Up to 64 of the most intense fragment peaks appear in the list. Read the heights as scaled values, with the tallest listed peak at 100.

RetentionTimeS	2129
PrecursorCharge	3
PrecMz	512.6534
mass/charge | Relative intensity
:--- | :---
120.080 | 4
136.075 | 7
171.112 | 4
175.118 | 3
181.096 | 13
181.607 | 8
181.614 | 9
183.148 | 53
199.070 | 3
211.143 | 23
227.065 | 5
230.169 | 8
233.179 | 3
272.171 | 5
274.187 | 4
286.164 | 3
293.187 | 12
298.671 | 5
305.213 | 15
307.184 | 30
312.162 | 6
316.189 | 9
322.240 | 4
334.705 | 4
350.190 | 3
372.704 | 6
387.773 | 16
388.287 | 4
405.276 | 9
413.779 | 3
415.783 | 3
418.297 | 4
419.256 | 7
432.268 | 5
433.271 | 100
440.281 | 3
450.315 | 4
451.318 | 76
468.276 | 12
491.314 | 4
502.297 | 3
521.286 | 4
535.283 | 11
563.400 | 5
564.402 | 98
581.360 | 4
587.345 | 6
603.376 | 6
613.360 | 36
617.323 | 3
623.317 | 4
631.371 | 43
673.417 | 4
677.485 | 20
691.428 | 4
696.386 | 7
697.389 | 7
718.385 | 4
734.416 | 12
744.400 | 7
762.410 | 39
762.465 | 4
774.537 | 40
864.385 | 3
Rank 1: [TMTpro]-QPTMPILK[TMTpro] [99%]
Mods: a TMTpro tag on the N-terminus and a TMTpro tag on K8
Formula: C58[13C]14H124N12[15N]4O17S
Theoretical neutral mass: 1534.9402 Da
Error: -1.2 ppm
Matched intensity: 68%
Cleavages seen: 6 of 7
Protein match: Lysine-specific demethylase 3A (KDM3A, Q9Y4C1)
Order not shown by the fragments: P2-T3
Fragment matches: 183.148 PI-CO internal, 211.143 PI internal, 305.213 whole tag, 387.773 y4²⁺, 405.276 a1, 433.271 b1, 451.318 y1, 564.402 y2, 603.376 a3, 613.360 b3-H2O, 631.371 b3, 677.485 y3, 734.416 a4, 744.400 b4-H2O, 762.410 b4, 774.537 y4

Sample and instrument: The analysed material came from Homo sapiens. Urea lysis, reduction and alkylation, chloroform-methanol precipitation, LysC/trypsin digestion, TMT labelling, basic pH reversed-phase fractionation (96 concatenated to 24, 12 analysed), LC-MS/MS on Orbitrap Eclipse. The proteins were cleaved with trypsin. MS2 spectra: HCD, acquired on Orbitrap Eclipse.